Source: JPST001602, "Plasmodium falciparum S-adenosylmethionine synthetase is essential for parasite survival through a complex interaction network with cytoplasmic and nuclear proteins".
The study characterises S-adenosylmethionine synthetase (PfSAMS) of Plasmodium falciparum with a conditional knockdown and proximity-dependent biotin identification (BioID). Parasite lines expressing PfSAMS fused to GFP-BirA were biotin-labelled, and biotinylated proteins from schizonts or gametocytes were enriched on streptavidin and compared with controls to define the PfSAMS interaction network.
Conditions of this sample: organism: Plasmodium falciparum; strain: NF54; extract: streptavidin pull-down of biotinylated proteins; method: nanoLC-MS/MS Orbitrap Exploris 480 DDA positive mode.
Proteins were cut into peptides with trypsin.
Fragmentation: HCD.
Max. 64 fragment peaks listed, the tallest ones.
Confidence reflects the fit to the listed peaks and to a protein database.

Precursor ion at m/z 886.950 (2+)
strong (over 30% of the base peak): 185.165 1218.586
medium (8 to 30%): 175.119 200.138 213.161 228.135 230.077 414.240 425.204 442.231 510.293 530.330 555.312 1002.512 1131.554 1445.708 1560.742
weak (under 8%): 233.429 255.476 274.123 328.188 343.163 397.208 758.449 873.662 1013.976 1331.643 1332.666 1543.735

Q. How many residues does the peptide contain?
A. Number of residues: 15.

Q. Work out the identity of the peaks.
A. [(175.12, "y1"), (530.33, "y4"), (758.45, "y6"), (1002.51, "y8"), (1131.55, "y9"), (1218.59, "y10"), (1445.71, "y12"), (1560.74, "y13"), (213.16, "b2"), (328.19, "b3"), (442.23, "b4"), (555.31, "b5"), (425.20, "b4-NH3"), (185.17, "a2"), (200.14, "internal NI-CO"), (228.14, "internal NI"), (230.08, "internal DN"), (343.16, "internal DNI")]

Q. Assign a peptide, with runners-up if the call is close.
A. LVDNISEDEIDELIR
Certainty: very strong, 99%

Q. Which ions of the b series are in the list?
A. b2, b3, b4 and b5.

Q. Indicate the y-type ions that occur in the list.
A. y1, y4, y6, y8, y9, y10, y12 and y13.